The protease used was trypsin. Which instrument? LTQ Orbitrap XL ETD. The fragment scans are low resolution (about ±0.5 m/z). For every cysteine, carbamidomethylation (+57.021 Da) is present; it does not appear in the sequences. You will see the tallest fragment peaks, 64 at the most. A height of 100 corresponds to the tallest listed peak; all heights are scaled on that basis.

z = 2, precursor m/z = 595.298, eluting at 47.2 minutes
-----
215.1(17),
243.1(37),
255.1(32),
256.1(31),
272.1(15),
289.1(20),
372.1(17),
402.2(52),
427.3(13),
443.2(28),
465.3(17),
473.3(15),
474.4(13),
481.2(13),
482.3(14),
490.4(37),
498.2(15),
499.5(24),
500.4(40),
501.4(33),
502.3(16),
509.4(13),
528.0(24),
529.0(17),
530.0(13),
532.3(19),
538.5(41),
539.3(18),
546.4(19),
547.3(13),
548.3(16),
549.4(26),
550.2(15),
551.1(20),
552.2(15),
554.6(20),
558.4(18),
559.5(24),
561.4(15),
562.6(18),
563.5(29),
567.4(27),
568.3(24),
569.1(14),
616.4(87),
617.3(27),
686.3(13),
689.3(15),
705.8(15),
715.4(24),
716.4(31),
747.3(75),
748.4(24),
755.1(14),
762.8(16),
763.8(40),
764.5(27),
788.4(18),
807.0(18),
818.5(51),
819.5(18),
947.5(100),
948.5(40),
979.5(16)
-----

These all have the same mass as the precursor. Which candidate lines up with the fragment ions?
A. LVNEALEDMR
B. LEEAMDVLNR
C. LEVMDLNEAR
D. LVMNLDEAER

B, LEEAMDVLNR.

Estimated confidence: 99%
Ions assigned: a2+ (215.1) | b2+ (243.1) | y2-NH3+ (272.1) | y2+ (289.1) | b3+ (372.1) | y3+ (402.2) | b4+ (443.2) | y5+ (616.4) | y5+ M+1 (617.3) | b6+ (689.3) | y6+ (747.3) | y6+ M+1 (748.4) | b7+ (788.4) | y7+ (818.5) | y7+ M+1 (819.5) | y8+ (947.5) | y8+ M+1 (948.5)